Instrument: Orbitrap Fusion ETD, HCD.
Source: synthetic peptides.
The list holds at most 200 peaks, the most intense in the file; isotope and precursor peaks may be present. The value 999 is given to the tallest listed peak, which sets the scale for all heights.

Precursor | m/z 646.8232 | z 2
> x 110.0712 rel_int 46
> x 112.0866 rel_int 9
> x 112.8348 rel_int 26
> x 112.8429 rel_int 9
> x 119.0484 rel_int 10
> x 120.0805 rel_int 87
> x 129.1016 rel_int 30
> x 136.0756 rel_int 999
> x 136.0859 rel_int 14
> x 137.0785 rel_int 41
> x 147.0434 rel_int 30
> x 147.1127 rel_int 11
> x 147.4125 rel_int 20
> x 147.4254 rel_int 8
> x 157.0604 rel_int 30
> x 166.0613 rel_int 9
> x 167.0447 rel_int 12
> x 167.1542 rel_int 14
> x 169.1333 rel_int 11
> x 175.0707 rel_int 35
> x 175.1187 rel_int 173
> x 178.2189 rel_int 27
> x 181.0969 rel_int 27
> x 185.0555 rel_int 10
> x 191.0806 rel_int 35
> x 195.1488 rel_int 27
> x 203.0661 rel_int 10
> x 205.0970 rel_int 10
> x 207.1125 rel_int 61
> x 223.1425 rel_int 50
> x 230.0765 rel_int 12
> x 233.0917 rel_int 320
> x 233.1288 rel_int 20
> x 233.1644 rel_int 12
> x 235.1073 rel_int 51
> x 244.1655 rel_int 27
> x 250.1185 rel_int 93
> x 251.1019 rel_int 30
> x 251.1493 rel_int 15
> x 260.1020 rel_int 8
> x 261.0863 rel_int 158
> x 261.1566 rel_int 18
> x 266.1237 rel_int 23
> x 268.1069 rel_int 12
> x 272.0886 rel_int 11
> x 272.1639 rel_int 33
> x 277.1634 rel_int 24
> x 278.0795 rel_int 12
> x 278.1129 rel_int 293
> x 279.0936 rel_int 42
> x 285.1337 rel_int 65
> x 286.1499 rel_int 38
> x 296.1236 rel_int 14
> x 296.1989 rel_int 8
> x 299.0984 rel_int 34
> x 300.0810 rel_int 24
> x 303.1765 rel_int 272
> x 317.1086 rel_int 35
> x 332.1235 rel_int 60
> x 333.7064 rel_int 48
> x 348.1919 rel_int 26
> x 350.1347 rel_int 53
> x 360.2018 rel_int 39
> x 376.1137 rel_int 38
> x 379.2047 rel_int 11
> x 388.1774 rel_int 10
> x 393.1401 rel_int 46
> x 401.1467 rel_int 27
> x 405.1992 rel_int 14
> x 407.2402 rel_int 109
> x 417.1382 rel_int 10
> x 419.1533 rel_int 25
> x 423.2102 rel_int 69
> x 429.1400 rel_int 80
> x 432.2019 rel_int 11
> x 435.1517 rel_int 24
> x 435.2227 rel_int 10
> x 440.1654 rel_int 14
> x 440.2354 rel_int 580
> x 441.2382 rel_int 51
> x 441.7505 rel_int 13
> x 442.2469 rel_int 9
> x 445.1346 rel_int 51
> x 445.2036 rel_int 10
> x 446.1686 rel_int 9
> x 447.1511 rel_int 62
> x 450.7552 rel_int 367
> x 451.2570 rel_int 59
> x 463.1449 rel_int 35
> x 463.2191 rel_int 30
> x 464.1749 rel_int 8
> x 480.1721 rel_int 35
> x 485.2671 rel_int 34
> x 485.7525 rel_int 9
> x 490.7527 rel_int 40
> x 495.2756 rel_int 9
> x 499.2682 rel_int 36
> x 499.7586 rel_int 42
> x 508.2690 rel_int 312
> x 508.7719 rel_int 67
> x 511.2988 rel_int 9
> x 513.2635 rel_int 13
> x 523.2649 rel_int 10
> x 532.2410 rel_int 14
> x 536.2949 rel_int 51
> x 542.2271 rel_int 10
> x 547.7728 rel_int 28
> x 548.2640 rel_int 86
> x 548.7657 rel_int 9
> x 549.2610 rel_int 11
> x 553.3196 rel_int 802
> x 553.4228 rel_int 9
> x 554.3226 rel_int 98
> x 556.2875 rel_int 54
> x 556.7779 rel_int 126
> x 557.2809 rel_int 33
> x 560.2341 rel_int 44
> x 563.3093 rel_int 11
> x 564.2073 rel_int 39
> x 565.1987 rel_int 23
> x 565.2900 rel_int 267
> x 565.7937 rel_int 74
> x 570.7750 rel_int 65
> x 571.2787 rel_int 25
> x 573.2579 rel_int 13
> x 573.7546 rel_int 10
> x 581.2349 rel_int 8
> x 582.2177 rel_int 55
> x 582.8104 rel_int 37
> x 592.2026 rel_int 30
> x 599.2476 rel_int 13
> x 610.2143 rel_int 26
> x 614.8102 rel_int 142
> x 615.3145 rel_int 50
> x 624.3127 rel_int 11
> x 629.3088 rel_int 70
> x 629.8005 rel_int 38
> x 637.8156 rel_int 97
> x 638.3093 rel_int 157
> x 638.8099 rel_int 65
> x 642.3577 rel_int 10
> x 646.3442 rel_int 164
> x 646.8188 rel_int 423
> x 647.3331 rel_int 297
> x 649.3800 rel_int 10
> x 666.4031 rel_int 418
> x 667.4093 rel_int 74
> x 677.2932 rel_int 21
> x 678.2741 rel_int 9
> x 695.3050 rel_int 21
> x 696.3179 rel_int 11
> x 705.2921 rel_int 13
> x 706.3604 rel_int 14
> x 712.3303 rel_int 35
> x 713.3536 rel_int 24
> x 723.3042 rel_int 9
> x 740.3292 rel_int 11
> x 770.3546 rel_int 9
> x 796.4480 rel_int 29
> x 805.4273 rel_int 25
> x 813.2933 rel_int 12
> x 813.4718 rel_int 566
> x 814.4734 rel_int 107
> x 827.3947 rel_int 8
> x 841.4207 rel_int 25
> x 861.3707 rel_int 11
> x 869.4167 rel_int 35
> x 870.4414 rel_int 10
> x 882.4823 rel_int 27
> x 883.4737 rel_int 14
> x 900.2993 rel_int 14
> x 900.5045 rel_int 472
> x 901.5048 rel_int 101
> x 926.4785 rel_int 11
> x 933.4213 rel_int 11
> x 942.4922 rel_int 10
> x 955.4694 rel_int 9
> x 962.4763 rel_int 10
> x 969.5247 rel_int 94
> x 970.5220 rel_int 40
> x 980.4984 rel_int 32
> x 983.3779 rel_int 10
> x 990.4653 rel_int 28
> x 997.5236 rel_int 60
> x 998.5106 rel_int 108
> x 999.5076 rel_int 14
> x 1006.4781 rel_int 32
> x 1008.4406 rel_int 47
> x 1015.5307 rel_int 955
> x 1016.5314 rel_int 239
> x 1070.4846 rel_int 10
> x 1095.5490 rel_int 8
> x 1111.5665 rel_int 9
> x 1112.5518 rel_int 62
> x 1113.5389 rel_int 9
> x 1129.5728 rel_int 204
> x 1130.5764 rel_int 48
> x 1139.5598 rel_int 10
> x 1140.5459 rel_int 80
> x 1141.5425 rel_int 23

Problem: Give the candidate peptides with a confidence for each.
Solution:
1. YNN[Deamidated]SFILHQR	secure

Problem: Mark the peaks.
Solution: 110.07: Imm-H; 112.09: Imm-R-NH3; 120.08: Imm-F; 136.08: Imm-Y; 137.08: Imm-Y+i; 175.07: internal N[Deamidated]S-CO; 175.12: y1; 185.06: internal N[Deamidated]S-H2O; 203.07: internal N[Deamidated]S; 207.11: internal SF-CO; 230.08: internal NN[Deamidated]; 233.16: internal FI-CO; 235.11: internal SF; 250.12: a2; 251.15: internal LH; 260.10: b2-H2O; 261.09: b2-NH3; 261.16: internal FI; 266.12: internal HQ; 278.11: b2; 286.15: y2-NH3; 299.10: internal NN[Deamidated]S-H2O; 303.18: y2; 317.11: internal NN[Deamidated]S; 332.12: internal N[Deamidated]SF-H2O; 333.71: y5²⁺; 348.19: internal SFI; 350.13: internal N[Deamidated]SF; 376.11: b3-NH3; 379.20: internal LHQ; 393.14: b3; 407.24: y6²⁺; 423.21: y3-NH3; 440.24: y3; 441.24: y3+i; 441.75: y7-H2O²⁺; 442.25: y7-H2O²⁺+i; 450.76: y7²⁺; 451.26: y7²⁺+i; 463.14: b4-NH3; 463.22: internal N[Deamidated]SFI; 464.17: internal NN[Deamidated]SF; 480.17: b4; 499.27: y8-H2O²⁺; 499.76: y8-NH3²⁺; 508.27: y8²⁺; 508.77: y8²⁺+i; 511.30: internal FILH; 536.29: y4-NH3; 553.32: y4; 554.32: y4+i; 556.29: y9-H2O²⁺; 556.78: y9-NH3²⁺; 557.28: y9-NH3²⁺+i; 565.29: y9²⁺; 565.79: y9²⁺+i; 610.21: b5-NH3; 637.82: prec-H2O²⁺; 638.31: prec-NH3²⁺; 638.81: prec-NH3²⁺+i; 646.82: prec²⁺; 649.38: y5-NH3; 666.40: y5; 667.41: y5+i; 712.33: a6; 723.30: b6-NH3; 740.33: b6; 796.45: y6-NH3; 813.47: y6; 814.47: y6+i; 883.47: y7-NH3; 900.50: y7; 901.50: y7+i; 962.48: a8; 990.47: b8; 997.52: y8-H2O; 998.51: y8-NH3; 999.51: y8-NH3+i; 1015.53: y8; 1016.53: y8+i; 1111.57: y9-H2O; 1112.55: y9-NH3; 1113.54: y9-NH3+i; 1129.57: y9; 1130.58: y9+i

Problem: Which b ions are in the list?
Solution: b2, b3, b4, b6 and b8.

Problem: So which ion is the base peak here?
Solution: m/z: 136.0756 | Ion: Imm-Y | Description: the immonium ion of tyrosine

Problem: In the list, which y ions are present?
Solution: y1, y2, y3, y4, y5, y6, y7, y8 and y9.